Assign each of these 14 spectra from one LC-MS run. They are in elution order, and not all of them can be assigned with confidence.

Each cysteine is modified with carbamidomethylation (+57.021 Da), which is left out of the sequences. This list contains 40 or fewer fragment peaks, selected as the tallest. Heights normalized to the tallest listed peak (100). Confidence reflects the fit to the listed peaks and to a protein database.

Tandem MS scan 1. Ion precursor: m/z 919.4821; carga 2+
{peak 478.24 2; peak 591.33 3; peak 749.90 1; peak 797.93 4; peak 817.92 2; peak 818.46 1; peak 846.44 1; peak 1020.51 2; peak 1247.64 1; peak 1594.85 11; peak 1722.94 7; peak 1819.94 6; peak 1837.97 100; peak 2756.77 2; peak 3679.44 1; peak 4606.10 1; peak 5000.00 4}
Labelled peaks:
1020.51: y10
1247.64: y12
1594.85: y15
797.93: y15++
1722.94: y16
478.24: b4
591.33: b5
818.46: b7
817.92: b15++
846.44: b16++
1837.97: precursor
Call: DKPHINIGTIGHVDHGK
Probability correct: 90%
Mods: none; Calculated mass: 1836.9595 Da; Mass error: -5.3 ppm; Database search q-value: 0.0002; Neutral mass: 1836.950 Da; Order not fixed by the main ion series: P3-H4, N6-I7, G8-H15

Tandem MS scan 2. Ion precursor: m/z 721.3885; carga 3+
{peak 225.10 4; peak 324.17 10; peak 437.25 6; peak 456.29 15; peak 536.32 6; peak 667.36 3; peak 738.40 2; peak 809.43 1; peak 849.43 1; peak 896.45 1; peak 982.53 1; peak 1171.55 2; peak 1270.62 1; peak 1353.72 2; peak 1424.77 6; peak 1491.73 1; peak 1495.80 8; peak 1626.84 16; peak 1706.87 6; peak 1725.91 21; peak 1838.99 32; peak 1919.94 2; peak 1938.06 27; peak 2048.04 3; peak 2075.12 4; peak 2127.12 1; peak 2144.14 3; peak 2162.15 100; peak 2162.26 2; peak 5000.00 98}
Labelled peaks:
456.29: y4
982.53: y9
1353.72: y12
1424.77: y13
1495.80: y14
1626.84: y15
1725.91: y16
1838.99: y17
1938.06: y18
2075.12: y19
225.10: b2
324.17: b3
437.25: b4
536.32: b5
667.36: b6
738.40: b7
809.43: b8
1706.87: b16
2162.15: precursor
Call: SHVIVMAATNRPNSIDPALR
Probability correct: 99%
Mods: none; Calculated mass: 2161.1426 Da; Mass error: +0.5 ppm; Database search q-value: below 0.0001; Neutral mass: 2161.144 Da; Order not fixed by the main ion series: T9-R11, P12-D16, P17-R20

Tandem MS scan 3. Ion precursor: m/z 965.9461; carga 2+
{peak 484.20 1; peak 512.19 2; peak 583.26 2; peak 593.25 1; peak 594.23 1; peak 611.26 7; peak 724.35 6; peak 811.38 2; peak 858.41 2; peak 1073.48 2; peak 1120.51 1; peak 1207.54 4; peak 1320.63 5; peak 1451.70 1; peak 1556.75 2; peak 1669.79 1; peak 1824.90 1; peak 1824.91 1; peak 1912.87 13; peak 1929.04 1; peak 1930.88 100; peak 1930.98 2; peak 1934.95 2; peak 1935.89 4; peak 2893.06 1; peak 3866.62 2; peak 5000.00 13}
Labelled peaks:
858.41: y7
1120.51: y9
1207.54: y10
1320.63: y11
1556.75: y13
512.19: b4
611.26: b5
724.35: b6
811.38: b7
1073.48: b9
593.25: b5-H2O
594.23: b5-NH3
484.20: a4
583.26: a5
1930.88: precursor
Call: EMNHVISFDGSYVNYR
Probability correct: 90%
Mods: none; Calculated mass: 1929.8679 Da; Mass error: +5.0 ppm; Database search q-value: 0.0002; Neutral mass: 1929.878 Da; Order not fixed by the main ion series: E1-N3, F8-D9, G10-R16

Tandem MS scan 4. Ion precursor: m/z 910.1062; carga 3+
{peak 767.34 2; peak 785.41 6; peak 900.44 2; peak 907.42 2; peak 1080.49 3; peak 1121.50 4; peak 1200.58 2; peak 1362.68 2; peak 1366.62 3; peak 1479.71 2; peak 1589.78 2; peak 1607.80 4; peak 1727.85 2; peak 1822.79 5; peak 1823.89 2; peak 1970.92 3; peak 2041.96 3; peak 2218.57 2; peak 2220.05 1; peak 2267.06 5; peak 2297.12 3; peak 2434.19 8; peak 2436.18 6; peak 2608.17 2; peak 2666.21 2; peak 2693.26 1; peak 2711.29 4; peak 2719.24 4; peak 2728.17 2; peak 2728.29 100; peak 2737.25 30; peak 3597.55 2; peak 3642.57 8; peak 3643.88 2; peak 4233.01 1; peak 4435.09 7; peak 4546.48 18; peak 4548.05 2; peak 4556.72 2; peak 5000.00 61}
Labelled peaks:
1121.50: y9
1362.68: y11
1727.85: y14
2297.12: y19
2434.19: y20
1366.62: b11
1479.71: b12
1607.80: b13
1589.78: b13-H2O
2728.29: precursor
Call: YMHENNIVHLDLKPENIMCETK
Probability correct: 90%
Mods: only the fixed ones; Calculated mass: 2727.2819 Da; Mass error: +5.5 ppm; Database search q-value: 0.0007; Neutral mass: 2727.297 Da; Order not fixed by the main ion series: Y1-M2, E4-V8, H9-D11, P14-K22

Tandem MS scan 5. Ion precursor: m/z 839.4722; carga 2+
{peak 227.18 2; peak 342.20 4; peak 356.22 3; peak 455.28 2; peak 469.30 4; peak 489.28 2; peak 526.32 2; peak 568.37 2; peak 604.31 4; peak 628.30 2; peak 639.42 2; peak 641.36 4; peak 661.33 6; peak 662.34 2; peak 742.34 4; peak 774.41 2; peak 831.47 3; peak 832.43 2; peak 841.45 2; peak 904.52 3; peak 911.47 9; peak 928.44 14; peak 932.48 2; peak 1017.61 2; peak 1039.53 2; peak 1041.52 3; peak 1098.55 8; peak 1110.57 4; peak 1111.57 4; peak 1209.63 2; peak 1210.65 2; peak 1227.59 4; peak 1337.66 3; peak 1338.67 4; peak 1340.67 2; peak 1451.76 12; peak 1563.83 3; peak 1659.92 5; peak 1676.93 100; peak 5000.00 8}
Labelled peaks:
489.28: y4
604.31: y5
661.33: y6
774.41: y7
911.47: y8
1039.53: y9
1110.57: y10
1209.63: y11
1338.67: y12
1451.76: y13
227.18: b2
469.30: b4
568.37: b5
639.42: b6
904.52: b8
1017.61: b9
342.20: int(LEV)
356.22: int(ILE)
455.28: int(ILEV)
1111.57: y10 M+1
Call: LILEVAQHLGDNTVR
Probability correct: 99%
Mods: none; Calculated mass: 1676.9210 Da; Mass error: +5.3 ppm; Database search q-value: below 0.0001; Neutral mass: 1676.930 Da; Order not fixed by the main ion series: N12-R15

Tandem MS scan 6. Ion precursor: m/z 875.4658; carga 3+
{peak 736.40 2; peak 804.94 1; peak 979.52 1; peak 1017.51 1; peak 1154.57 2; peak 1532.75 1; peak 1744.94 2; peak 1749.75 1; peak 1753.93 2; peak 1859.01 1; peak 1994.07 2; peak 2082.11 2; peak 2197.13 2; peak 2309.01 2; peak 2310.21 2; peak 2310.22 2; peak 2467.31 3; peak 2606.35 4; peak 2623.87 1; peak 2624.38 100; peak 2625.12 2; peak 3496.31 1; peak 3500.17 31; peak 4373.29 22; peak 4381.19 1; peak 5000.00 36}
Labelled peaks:
1017.51: y9
1154.57: y10
1744.94: y15
2082.11: y18
2197.13: y19
2310.21: y20
979.52: b10
2624.38: precursor
Call: TGGVLDSHLVLHQLHCNGVLEGIR
Probability correct: 90%
Mods: only the fixed ones; Calculated mass: 2623.3653 Da; Mass error: +3.9 ppm; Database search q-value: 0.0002; Neutral mass: 2623.376 Da; Order not fixed by the main ion series: T1-V4, S7-L9, L11-L14, C16-R24

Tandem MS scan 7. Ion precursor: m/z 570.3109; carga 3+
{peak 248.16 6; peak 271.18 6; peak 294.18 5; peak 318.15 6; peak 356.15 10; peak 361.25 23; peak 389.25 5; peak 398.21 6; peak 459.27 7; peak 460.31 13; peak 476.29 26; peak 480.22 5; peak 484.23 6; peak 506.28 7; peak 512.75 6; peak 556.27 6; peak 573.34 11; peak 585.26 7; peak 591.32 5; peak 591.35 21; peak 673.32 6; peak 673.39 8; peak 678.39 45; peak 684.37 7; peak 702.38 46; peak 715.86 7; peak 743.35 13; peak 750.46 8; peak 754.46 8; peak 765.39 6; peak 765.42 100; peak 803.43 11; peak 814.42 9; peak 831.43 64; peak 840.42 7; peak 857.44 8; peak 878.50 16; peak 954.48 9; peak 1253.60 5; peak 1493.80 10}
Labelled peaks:
248.16: y2
361.25: y3
460.31: y4
591.35: y5
678.39: y6
765.42: y7
878.50: y8
476.29: b4
573.34: b5
702.38: b6
831.43: b7
684.37: b6-H2O
803.43: a7
318.15: int(SMV)
Call: KLFSPEEISSMVLTK
Probability correct: 99%
Mods: none; Calculated mass: 1707.9117 Da; Mass error: -0.5 ppm; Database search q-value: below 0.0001; Neutral mass: 1707.911 Da; Order not fixed by the main ion series: K1-S4, T14-K15

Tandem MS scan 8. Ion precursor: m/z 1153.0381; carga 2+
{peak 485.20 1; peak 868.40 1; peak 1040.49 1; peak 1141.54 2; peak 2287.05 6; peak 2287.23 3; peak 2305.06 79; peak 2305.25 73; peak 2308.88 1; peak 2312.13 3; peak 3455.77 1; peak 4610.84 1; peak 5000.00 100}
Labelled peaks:
868.40: y8
1040.49: y10
1141.54: y11
485.20: b5
2305.06: precursor
Call: GPDTNGSQFFITTADASYLDGK
Probability correct: 60%
Neutral mass: 2304.062 Da

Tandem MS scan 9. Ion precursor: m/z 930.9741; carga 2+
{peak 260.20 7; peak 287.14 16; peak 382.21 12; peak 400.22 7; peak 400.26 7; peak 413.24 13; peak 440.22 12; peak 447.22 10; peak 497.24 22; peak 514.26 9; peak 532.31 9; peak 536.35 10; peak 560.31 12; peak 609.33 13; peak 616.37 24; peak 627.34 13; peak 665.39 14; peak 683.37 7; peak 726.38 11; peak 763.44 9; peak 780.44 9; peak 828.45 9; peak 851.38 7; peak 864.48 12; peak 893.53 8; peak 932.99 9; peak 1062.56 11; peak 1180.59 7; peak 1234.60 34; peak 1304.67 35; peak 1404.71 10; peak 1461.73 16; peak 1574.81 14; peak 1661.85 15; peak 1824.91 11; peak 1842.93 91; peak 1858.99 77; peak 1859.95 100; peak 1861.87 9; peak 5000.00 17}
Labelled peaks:
260.20: y2
536.35: y4
665.39: y5
828.45: y6
1062.56: y8
1234.60: y10
1404.71: y12
1461.73: y13
1574.81: y14
1661.85: y15
287.14: b3
400.22: b4
514.26: b6
627.34: b7
382.21: b4-H2O
440.22: b5-NH3
497.24: b6-NH3
609.33: b7-H2O
Call: QASLGGLGDSFYEYLLK
Probability correct: 99%
Mods: none; Calculated mass: 1859.9305 Da; Mass error: +1.7 ppm; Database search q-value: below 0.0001; Neutral mass: 1859.934 Da; Order not fixed by the main ion series: Q1-A2, G8-D9, S10-F11, Y14-L15, L16-K17

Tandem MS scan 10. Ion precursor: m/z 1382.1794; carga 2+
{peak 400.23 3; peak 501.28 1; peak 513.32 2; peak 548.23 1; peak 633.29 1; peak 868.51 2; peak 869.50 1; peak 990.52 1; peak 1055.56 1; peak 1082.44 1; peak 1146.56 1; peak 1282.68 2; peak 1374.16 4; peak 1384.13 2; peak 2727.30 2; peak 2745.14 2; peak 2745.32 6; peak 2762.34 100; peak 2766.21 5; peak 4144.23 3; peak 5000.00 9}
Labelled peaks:
501.28: y4
1146.56: y11
Call: NMITGSSQMDGAILVVAATDGVMPQTR
Probability correct: 60%
Neutral mass: 2762.344 Da

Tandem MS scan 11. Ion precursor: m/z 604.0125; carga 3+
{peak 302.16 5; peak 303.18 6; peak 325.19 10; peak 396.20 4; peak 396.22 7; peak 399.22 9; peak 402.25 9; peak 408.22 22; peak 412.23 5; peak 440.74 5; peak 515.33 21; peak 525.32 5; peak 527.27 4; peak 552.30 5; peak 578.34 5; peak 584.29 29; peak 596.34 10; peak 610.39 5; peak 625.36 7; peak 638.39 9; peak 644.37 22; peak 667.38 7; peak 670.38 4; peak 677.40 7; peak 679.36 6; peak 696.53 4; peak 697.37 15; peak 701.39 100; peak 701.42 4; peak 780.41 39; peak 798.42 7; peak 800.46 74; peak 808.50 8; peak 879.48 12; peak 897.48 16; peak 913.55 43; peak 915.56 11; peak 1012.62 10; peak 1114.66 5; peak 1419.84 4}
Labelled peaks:
303.18: y3
402.25: y4
515.33: y5
644.37: y6
701.39: y7
800.46: y8
913.55: y9
1012.62: y10
302.16: b3
584.29: b6
697.37: b7
798.42: b8
897.48: b9
1419.84: y14-H2O
679.36: b7-H2O
780.41: b8-H2O
879.48: b9-H2O
325.19: int(PNL)
396.22: int(APNL)
638.39: int(PNLTVL)
Call: MAVAPNLTVLVGELVGAR
Probability correct: 99%
Mods: none; Calculated mass: 1809.0182 Da; Mass error: -1.4 ppm; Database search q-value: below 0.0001; Neutral mass: 1809.016 Da; Order not fixed by the main ion series: M1-V3, A4-N6, G16-R18

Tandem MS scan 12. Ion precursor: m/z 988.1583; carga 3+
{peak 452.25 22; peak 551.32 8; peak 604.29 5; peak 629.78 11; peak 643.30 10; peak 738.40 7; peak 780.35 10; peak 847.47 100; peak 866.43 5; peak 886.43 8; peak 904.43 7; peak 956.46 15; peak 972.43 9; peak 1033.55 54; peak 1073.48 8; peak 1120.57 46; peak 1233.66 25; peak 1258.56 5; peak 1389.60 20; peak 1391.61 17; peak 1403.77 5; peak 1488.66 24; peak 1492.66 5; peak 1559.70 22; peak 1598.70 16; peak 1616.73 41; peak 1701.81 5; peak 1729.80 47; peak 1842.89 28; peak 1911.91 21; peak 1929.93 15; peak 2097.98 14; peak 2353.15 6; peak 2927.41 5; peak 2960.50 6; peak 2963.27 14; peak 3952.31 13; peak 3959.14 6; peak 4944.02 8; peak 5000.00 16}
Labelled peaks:
452.25: y4
551.32: y5
847.47: y8
1033.55: y9
1120.57: y10
1233.66: y11
1403.77: y13
643.30: b6
972.43: b9
1073.48: b10
1258.56: b12
1389.60: b13
1488.66: b14
1559.70: b15
1616.73: b16
1729.80: b17
1842.89: b18
1929.93: b19
1598.70: b16-H2O
1911.91: b19-H2O
2097.98: b20-H2O
1701.81: a17
Call: LAIDDDSNQTGQMVAGLLSWPQAVFASK
Probability correct: 99%
Mods: none; Calculated mass: 2961.4542 Da; Mass error: -0.4 ppm; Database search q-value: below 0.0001; Neutral mass: 2961.453 Da; Order not fixed by the main ion series: L1-D6, S7-Q9, G11-Q12, P21-A23, F25-K28

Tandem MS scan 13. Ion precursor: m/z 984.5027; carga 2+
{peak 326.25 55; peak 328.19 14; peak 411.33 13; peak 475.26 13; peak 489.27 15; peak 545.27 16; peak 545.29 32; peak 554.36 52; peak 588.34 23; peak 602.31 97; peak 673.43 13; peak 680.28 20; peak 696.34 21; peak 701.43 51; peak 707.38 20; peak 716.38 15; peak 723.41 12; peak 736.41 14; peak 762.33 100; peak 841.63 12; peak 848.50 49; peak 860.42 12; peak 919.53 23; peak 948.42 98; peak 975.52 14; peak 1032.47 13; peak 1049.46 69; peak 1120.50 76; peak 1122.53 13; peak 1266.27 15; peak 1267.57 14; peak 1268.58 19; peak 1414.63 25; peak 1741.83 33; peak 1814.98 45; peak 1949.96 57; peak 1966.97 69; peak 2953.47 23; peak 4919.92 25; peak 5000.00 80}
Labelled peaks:
545.29: y4
602.31: y5
762.33: y6
948.42: y7
1049.46: y8
1120.50: y9
1267.57: y10
1414.63: y11
1741.83: y14
326.25: b3
554.36: b5
701.43: b6
848.50: b7
919.53: b8
673.43: a6
1268.58: y10 M+1
Call: LIVLDFFATWCGPCLR
Probability correct: 99%
Mods: only the fixed ones; Calculated mass: 1966.9797 Da; Mass error: +5.6 ppm; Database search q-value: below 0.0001; Neutral mass: 1966.991 Da; Order not fixed by the main ion series: L4-D5, P13-R16

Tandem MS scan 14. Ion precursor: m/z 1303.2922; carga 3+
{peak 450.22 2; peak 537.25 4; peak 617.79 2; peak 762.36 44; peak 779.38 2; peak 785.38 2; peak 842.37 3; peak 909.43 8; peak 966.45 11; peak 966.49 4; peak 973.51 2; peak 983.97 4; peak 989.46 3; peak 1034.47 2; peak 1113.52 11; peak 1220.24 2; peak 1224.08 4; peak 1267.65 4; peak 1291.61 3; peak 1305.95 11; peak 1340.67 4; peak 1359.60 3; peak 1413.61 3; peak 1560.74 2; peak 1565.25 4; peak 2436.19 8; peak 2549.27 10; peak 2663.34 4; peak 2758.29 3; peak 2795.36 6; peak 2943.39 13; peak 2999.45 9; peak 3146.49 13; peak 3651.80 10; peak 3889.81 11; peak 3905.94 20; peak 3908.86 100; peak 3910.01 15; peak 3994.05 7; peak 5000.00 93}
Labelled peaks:
450.22: y4
537.25: y5
762.36: y7
909.43: y8
966.45: y9
1113.52: y10
1359.60: y12
1224.08: y21++
2436.19: b20
2549.27: b21
1340.67: b22++
2795.36: b23
2999.45: b25
3146.49: b26
779.38: b13-NH3++
1565.25: b26-NH3++
Call: ELEEESIRDNFVIVYELLDELMDFGFPQSTDSK
Probability correct: 90%
Mods: none; Calculated mass: 3906.8397 Da; Mass error: +3.8 ppm; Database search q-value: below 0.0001; Neutral mass: 3906.855 Da; Order not fixed by the main ion series: E1-V12, I13-E20, P27-Q28, T30-K33

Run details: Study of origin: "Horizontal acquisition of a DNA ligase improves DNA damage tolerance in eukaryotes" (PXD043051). Source species: Adineta vaga. Sample details: material: whole animal soluble protein extract. Proteins were subjected to digestion with trypsin. MS used: timsTOF Pro.